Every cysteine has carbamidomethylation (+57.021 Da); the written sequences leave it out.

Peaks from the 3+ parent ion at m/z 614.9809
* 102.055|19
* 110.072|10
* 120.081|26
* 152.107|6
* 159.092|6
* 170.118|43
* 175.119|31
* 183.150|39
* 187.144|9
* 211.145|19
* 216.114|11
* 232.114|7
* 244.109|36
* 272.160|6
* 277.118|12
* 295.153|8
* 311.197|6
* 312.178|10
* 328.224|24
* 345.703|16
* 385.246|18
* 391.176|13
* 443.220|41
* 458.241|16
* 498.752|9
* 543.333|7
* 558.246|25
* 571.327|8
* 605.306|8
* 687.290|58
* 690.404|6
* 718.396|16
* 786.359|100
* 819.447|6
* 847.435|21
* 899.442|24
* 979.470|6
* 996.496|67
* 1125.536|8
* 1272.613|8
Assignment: LK[hydroxyisobutyryl]GWFEPIVEDMHR, 80%
Precursor neutral mass: 1841.921 Da
Ion assignments: immonium E (102.055); immonium H (110.072); immonium F (120.081); immonium W (159.092); y1+ (175.119); internal-PI-CO (183.150); internal-PI (211.145); internal-GW-CO (216.114); internal-GW (244.109); internal-K[hydroxyisobutyryl]G (272.160); internal-FE (277.118); y2-NH3+ (295.153); b2-NH3+ (311.197); y2+ (312.178); b2+ (328.224); b3+ (385.246); internal-GWF (391.176); y3+ (443.220); internal-K[hydroxyisobutyryl]GW (458.241); y8++ (498.752); a4+ (543.333); y4+ (558.246); b4+ (571.327); internal-K[hydroxyisobutyryl]GWF (605.306); y5+ (687.290); a5+ (690.404); b5+ (718.396); y6+ (786.359); a6+ (819.447); b6+ (847.435); y7+ (899.442); y8-NH3+ (979.470); y8+ (996.496); y9+ (1125.536); y10+ (1272.613)

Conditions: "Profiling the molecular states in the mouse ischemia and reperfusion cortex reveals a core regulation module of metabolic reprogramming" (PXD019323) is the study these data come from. Species sampled: Mus musculus. Enzyme used for proteolysis: trypsin. Note that the data were acquired on Q Exactive Plus with HCD fragmentation.